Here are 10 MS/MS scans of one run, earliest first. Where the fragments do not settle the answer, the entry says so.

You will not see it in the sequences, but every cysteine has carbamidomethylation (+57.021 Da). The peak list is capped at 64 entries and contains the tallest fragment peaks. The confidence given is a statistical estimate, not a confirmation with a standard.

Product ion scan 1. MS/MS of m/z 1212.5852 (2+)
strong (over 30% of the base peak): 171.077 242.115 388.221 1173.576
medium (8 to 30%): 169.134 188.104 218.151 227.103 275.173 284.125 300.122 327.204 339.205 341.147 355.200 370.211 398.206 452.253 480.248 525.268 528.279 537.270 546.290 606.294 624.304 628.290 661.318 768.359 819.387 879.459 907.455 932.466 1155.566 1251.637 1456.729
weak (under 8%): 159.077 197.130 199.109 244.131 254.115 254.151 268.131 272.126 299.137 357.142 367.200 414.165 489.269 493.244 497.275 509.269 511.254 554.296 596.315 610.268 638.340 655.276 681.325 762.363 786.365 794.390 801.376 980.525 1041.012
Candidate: GETGPP(+15.99)GP(+15.99)VGSP(+15.99)GLP(+15.99)GAIGTDGTP(+15.99)GAK
How sure: 20%
Runners-up: GETGP(+15.99)P(+15.99)GPVGSP(+15.99)GLP(+15.99)GAIGTDGTP(+15.99)GAK (confidence 15%)
Explained peaks (top candidate): 388.221 y4; 242.115 internal P(+15.99)GA; 1173.576 y13; 819.387 y9; 480.248 internal PP(+15.99)GP(+15.99)V; 284.125 internal P(+15.99)GP(+15.99); 546.290 y6; 1456.729 y16; 537.270 internal PP(+15.99)GP(+15.99)VG; 1155.566 y13-H2O; 525.268 internal P(+15.99)GLP(+15.99)GA; 661.318 y7; 355.200 internal LP(+15.99)GA; 218.151 y2; 275.173 y3; 932.466 y10; 528.279 y6-H2O; 370.211 y4-H2O; 801.376 y9-H2O; 268.131 internal GPP(+15.99); 762.363 y8; 489.269 y5; 254.115 internal GTP(+15.99)-H2O; 244.131 internal VGS; 272.126 internal GTP(+15.99); 159.077 a2

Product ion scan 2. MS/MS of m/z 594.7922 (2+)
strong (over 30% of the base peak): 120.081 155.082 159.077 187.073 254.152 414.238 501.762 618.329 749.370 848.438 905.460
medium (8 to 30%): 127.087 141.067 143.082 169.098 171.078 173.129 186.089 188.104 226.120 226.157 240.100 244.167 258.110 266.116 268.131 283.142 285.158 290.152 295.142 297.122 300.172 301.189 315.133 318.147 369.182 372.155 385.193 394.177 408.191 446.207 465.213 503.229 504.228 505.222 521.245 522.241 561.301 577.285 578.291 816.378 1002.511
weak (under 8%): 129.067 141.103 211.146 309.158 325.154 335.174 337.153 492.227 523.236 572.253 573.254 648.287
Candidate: GQ(+0.98)PGVMGFP(+15.99)GPK
How sure: 99%
PTMs: deamidation on Q2 and oxidation on P9
Explained peaks: 501.762 y10²⁺; 749.370 y7; 905.460 y9; 414.238 y4; 155.082 internal PG; 120.081 immonium F; 618.329 y6; 254.152 internal PGV; 187.073 b2; 159.077 a2; 848.438 y8; 171.078 internal P(+15.99)G; 1002.511 y10; 127.087 internal PG-CO; 266.116 b3-H2O; 226.157 y2-H2O; 268.131 internal P(+15.99)GP; 561.301 y5; 318.147 internal GFP(+15.99); 301.189 y3; 244.167 y2; 143.082 internal P(+15.99)G-CO; 385.193 internal PGVM

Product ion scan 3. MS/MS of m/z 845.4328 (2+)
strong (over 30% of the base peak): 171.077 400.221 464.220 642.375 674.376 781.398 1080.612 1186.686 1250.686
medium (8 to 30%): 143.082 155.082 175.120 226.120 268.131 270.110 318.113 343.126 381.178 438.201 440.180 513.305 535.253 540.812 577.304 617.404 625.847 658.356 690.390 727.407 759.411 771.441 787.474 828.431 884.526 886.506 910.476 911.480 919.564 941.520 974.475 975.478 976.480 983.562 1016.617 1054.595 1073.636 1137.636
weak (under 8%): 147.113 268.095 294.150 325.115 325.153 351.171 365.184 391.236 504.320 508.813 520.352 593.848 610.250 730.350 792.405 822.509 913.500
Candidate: GDP(+15.99)GPP(+15.99)GPPPVILP(+15.99)GM(+15.99)K
How sure: 70%
Explained peaks: 674.376 y13²⁺; 642.375 y13-CH4SO²⁺; 464.220 y4; 1250.686 y12; 400.221 y4-CH4SO; 1080.612 y10; 1186.686 y12-CH4SO; 1016.617 y10-CH4SO; 577.304 y5; 268.131 internal P(+15.99)GP; 438.201 internal P(+15.99)GPP(+15.99)G; 983.562 y9; 440.180 b5; 759.411 y15²⁺; 1137.636 y11; 919.564 y9-CH4SO; 617.404 internal PPPVIL; 1073.636 y11-CH4SO; 513.305 y5-CH4SO; 540.812 y10²⁺; 886.506 y8; 343.126 b4; 318.113 internal P(+15.99)GM(+15.99); 727.407 y15-CH4SO²⁺; 625.847 y12²⁺; 690.390 y6; 535.253 internal P(+15.99)GPP(+15.99)GP; 381.178 internal P(+15.99)GPP(+15.99); 610.250 b7; 504.320 internal PPPVI; 325.153 internal GPP(+15.99)G; 294.150 y2; 508.813 y10-CH4SO²⁺; 268.095 b3-H2O; 593.848 y12-CH4SO²⁺; 365.184 internal PP(+15.99)GP; 147.113 y1; 391.236 internal PPPV; 822.509 y8-CH4SO; 351.171 y3; 520.352 internal PPVIL; 325.115 b4-H2O

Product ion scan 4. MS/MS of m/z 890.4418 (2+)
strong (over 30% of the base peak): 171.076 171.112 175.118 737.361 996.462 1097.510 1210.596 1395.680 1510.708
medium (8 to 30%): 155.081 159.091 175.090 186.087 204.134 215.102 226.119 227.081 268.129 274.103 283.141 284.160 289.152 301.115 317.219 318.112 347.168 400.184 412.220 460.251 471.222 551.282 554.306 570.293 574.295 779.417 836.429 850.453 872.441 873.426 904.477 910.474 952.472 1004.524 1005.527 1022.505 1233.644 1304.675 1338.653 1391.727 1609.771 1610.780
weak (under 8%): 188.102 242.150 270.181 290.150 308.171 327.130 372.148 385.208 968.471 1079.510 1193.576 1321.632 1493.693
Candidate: AVVDGQLTCVYNLGDR
How sure: 99%
PTMs: only the fixed ones
Explained peaks: 1097.510 y9; 1210.596 y10; 996.462 y8; 1510.708 y13; 737.361 y6; 175.118 y1; 171.112 b2; 1395.680 y12; 574.295 y5; 836.429 y7; 347.168 y3; 301.115 internal DGQ; 1338.653 y11; 570.293 b6; 1610.780 y14+i; 460.251 y4; 1609.771 y14; 400.184 internal VDGQ; 186.087 internal GQ; 215.102 internal VD; 385.208 b4; 1493.693 y13-NH3; 270.181 b3; 1193.576 y10-NH3; 1321.632 y11-NH3; 290.150 y2; 242.150 internal QL; 1079.510 y9-H2O

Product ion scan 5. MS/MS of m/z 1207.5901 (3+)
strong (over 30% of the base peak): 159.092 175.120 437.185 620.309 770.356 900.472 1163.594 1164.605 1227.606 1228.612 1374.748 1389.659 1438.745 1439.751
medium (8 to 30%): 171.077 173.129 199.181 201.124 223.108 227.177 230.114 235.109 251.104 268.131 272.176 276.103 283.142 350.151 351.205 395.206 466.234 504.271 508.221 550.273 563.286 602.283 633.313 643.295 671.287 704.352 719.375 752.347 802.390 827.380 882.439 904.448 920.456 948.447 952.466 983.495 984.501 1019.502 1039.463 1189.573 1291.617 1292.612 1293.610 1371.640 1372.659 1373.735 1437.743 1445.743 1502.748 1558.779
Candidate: LITQM(+15.99)QLSLAESEASLGN(+0.98)TNIPASDHYVGPN(+0.98)GFK
How sure: 35%
Runners-up: LITQM(+15.99)QLSLAESEASLGNTN(+0.98)IPASDHYVGPN(+0.98)GFK (confidence 25%); LITQM(+15.99)Q(+0.98)LSLAESEASLGNTNIPASDHYVGPN(+0.98)GFK (confidence 15%); LITQ(+0.98)M(+15.99)QLSLAESEASLGNTNIPASDHYVGPN(+0.98)GFK (confidence 10%)
Explained peaks (top candidate): 1389.659 y13; 620.309 y6; 1502.748 y14; 1293.610 y12+i; 1292.612 y12; 199.181 a2; 351.205 y3; 1019.502 y9; 882.439 y8; 671.287 internal PASDHY; 719.375 y7; 508.221 internal PASDH; 563.286 y5; 1371.640 y13-H2O; 466.234 y4; 602.283 y11-H2O²⁺; 227.177 b2

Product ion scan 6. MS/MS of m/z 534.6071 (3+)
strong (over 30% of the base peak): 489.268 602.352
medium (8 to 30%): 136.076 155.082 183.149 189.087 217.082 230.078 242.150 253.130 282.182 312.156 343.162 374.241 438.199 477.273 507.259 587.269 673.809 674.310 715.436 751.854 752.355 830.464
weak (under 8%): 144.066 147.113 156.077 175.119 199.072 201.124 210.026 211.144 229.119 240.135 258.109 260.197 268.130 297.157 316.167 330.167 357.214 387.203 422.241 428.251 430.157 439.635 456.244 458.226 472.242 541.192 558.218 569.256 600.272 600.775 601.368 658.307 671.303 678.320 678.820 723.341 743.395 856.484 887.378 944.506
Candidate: DTLQEANDILN(+0.98)NLK
How sure: 98%
PTMs: deamidation on N11
Explained peaks: 602.352 y5; 489.268 y4; 343.162 internal NDI; 312.156 b3-H2O; 217.082 b2; 715.436 y6; 374.241 y3; 189.087 a2; 587.269 b5; 242.150 internal LQ; 830.464 y7; 230.078 internal ND; 458.226 b4; 887.378 b8; 201.124 internal DI-CO; 260.197 y2; 258.109 internal QE; 658.307 b6; 147.113 y1; 330.167 b3; 456.244 internal NDIL; 430.157 internal EAND; 199.072 b2-H2O; 229.119 internal DI; 472.242 y4-NH3; 944.506 y8; 357.214 y3-NH3; 569.256 b5-H2O

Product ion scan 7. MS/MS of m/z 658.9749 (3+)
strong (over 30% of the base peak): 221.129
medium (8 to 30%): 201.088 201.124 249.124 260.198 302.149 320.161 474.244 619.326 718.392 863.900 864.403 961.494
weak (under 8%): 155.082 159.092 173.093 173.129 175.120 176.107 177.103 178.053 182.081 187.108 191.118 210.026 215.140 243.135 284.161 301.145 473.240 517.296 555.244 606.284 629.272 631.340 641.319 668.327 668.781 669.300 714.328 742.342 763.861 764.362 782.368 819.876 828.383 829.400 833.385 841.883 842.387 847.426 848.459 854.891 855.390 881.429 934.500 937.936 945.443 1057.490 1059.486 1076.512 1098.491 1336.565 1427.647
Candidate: TFAEVTDLDNEVNNMLK plus a sodium ion in place of a proton (+21.982 Da), site not determined
How sure: 90%
Explained peaks: 221.129 a2; 864.403 y15²⁺+i; 249.124 b2; 863.900 y15²⁺; 320.161 b3; 619.326 y5; 201.088 internal AE; 302.149 b3-H2O; 718.392 y6; 201.124 internal VT; 260.198 y2; 714.328 y12²⁺; 855.390 y15-NH3²⁺; 764.362 y13²⁺+i; 828.383 y14²⁺; 173.093 internal AE-CO; 763.861 y13²⁺; 819.876 y14-NH3²⁺; 606.284 y10²⁺; 1098.491 y9; 854.891 y15-H2O²⁺; 1427.647 y12; 173.129 internal VT-CO

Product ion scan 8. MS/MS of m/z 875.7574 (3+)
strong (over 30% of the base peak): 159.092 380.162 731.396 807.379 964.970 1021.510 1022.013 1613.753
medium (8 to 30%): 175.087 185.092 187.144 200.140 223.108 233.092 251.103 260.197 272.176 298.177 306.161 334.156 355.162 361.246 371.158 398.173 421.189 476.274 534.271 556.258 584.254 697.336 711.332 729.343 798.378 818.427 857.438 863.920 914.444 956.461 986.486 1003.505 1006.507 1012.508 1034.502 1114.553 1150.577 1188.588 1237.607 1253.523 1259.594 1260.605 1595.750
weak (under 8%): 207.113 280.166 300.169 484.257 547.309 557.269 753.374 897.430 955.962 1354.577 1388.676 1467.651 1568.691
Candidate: YSFWLTTIPEQSFQGSPSADTLK, carrying a sodium ion in place of a proton (+21.982 Da) at an undetermined site
How sure: 90%
Explained peaks: 807.379 y15²⁺; 964.970 y18²⁺; 1613.753 y15; 1022.013 y19²⁺+i; 731.396 y7; 380.162 b3-H2O; 1021.510 y19²⁺; 159.092 immonium W; 361.246 y3; 334.156 internal FW; 914.444 y17²⁺; 863.920 y16²⁺; 1114.553 y20²⁺; 584.254 b4; 306.161 internal FW-CO; 556.258 a4; 798.378 b6; 223.108 a2; 371.158 internal PSAD; 857.438 y9-H2O; 986.486 y10-NH3; 251.103 b2; 1003.505 y10; 421.189 internal SFW; 233.092 b2-H2O; 956.461 y18-NH3²⁺; 260.197 y2; 398.173 b3; 272.176 internal WL-CO; 1150.577 y11; 476.274 y4; 1595.750 y15-H2O; 1260.605 b10; 1012.508 b8; 185.092 internal SP; 697.336 b5; 818.427 y8; 1237.607 y12; 534.271 internal SFWL; 955.962 y18-H2O²⁺; 547.309 y5; 300.169 internal WL

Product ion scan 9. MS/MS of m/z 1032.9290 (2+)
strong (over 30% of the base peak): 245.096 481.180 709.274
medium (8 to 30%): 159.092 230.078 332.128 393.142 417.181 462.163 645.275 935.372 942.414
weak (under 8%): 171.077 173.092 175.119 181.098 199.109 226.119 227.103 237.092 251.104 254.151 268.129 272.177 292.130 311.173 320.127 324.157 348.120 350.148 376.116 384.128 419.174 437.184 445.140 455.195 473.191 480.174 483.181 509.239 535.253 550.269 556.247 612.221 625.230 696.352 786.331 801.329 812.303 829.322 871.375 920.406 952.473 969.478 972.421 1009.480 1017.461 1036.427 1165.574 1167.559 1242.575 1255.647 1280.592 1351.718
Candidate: NDYSYWLSTPEPMPM(+15.99)SM
How sure: 90%
Runners-up: NDYSYWLSTPEPMP(+15.99)MSM (confidence 5%)
PTMs: oxidation on M15
Explained peaks (top candidate): 481.180 y4; 245.096 internal PM(+15.99); 709.274 y6; 417.181 y4-CH4SO; 935.372 y8; 462.163 b4-H2O; 230.078 b2; 393.142 b3; 332.128 internal PM(+15.99)S; 159.092 immonium W; 942.414 b7; 645.275 y6-CH4SO; 480.174 b4; 829.322 b6; 625.230 b5-H2O; 384.128 y3; 227.103 internal PE; 181.098 internal TP-H2O; 455.195 internal PEPM; 1036.427 y9; 350.148 internal YW; 871.375 y8-CH4SO; 324.157 internal PEP; 437.184 internal SYW; 473.191 internal PMPM(+15.99); 320.127 y3-CH4SO; 237.092 y2; 251.104 internal YS; 972.421 y9-CH4SO; 419.174 internal SYW-H2O; 199.109 internal TP; 550.269 internal SYWL; 376.116 b3-NH3; 801.329 a6; 612.221 y5

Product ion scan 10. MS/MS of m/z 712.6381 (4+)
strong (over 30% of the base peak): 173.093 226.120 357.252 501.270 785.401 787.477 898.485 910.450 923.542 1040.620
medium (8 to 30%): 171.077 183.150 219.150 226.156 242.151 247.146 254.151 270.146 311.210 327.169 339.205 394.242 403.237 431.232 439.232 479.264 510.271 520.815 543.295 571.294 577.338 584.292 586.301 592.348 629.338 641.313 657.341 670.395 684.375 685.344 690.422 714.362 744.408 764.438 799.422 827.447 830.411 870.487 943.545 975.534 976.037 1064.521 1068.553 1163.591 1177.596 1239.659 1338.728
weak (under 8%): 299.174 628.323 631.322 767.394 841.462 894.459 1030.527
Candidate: APGVGGAFAGIP(+15.99)GVGPFGGPQPGVPLGYPIK
How sure: 35%
Explained peaks: 787.477 y7; 1040.620 y10; 898.485 b11; 785.401 b10; 357.252 y3; 226.120 b3; 394.242 y7²⁺; 254.151 internal PGV; 657.341 b8; 976.037 y20²⁺+i; 327.169 internal P(+15.99)GVG; 577.338 y5; 975.534 y20²⁺; 242.151 internal AGI; 870.487 a11; 171.077 internal P(+15.99)G; 571.294 internal P(+15.99)GVGPF; 479.264 internal PQPGV; 431.232 internal PLGY; 690.422 y6; 1068.553 b13; 439.232 b6; 270.146 internal P(+15.99)GV; 510.271 b7; 520.815 y10²⁺; 767.394 b10-H2O

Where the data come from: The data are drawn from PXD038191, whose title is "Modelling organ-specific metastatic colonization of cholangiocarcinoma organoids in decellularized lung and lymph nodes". Derived from Homo sapiens. Recorded for this sample: material: decellularized lung tissue. Protease: trypsin. Run on Orbitrap Fusion Lumos, fragmented with HCD.